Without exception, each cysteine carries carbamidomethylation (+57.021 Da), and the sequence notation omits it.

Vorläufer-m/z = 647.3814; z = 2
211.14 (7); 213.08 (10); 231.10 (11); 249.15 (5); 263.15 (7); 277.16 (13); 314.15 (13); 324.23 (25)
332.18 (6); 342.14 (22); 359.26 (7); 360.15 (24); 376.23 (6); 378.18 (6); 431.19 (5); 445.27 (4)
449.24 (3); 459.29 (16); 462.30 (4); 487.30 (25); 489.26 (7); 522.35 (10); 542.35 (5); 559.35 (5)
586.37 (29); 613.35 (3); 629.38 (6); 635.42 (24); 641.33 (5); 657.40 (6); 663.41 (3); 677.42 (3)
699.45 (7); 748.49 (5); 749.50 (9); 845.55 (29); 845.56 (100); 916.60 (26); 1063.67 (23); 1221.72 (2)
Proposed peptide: ETFAPILYVIK
Assignment confidence: almost certain
Other possibilities: none in contention
Modified residues: none | Elemental formula: C64H100N12O16 | Calculated monoisotopic mass: 1292.7380 Da | Explained intensity: 42% | Bonds covered: 6 of 10 | Precursor neutral mass: 1292.748 Da
Peak labels: b2 (231.10); internal-PIL (324.23); y3 (359.26); b3-H2O (360.15); internal-LYV (376.23); b4-H2O (431.19); internal-PILY (487.30); y5 (635.42); b6-H2O (641.33); internal-PILYVI (699.45); y6 (748.49); y7 (845.55); y8 (916.60); y9 (1063.67)

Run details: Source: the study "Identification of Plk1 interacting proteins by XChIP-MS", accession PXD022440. Source species: Xenopus laevis. Sample details: material: chromatin immunoprecipitate from sperm nuclei replicated in egg extract; extract: formaldehyde cross-linked chromatin immunoprecipitation, in-gel tryptic digest. Digestion protease: trypsin. Spectrometer: TripleTOF 4600.